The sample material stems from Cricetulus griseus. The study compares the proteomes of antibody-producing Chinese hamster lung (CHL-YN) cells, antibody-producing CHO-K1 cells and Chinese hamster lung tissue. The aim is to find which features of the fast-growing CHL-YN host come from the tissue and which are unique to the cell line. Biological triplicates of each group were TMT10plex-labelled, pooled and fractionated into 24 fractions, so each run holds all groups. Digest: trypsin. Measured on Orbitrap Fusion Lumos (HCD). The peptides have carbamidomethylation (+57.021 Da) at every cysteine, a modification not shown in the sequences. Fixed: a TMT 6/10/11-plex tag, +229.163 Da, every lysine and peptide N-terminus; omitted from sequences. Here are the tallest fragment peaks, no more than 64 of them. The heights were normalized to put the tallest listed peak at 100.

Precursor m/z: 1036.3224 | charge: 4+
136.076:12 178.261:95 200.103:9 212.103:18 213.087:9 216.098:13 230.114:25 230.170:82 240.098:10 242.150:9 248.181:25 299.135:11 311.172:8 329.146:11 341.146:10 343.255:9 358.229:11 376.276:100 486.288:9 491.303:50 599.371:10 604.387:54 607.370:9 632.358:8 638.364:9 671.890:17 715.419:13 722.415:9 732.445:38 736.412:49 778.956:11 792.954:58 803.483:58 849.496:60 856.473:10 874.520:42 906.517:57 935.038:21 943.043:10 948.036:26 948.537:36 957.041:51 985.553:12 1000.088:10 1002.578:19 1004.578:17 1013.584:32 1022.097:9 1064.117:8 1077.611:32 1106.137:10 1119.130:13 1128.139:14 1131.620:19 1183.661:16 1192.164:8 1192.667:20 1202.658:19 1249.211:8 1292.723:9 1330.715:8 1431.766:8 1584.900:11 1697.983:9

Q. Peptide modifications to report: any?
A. No reportable modification.

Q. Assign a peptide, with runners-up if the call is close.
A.
1. QQLQEKEELINTLQTQLSQTQAEQAAQLDK, probability 99%

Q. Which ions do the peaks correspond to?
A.
200.10: int(QA)
212.10: int(QT-H2O)
216.10: int(NT)
230.11: int(QT)
230.17: intact tag
242.15: int(QL)
329.15: int(QAE)
358.23: b1+
376.28: y1+
486.29: b2+
491.30: y2+
599.37: b3+
604.39: y3+
607.37: b6++
671.89: b7++
715.42: y4-NH3+
732.45: y4+
736.41: b8++
792.95: b9++
803.48: y5+
849.50: b10++
856.47: b5+
874.52: y6+
906.52: b11++
948.04: b12-H2O++
948.54: b12-NH3++
957.04: b12++
985.55: y7-NH3+
1002.58: y7+
1004.58: b13-H2O++
1013.58: b13++
1077.61: b14++
1119.13: b15-H2O++
1128.14: b15++
1131.62: y8+
1183.66: b16-NH3++
1192.16: b16++
1192.67: b16++ iso1
1202.66: y9+
1330.72: y10+
1431.77: y11+
1584.90: b9+
1697.98: b10+

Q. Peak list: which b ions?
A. b1, b2, b3, b5, b6, b7, b8, b9, b10, b11, b12, b13, b14, b15 and b16.

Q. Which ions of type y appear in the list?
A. y1, y2, y3, y4, y5, y6, y7, y8, y9, y10 and y11.

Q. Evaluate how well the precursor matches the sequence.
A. The calculated value is m/z 1036.3192, and the resulting error is +3.1 ppm.

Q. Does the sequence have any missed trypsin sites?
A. It contains 1, located after K6.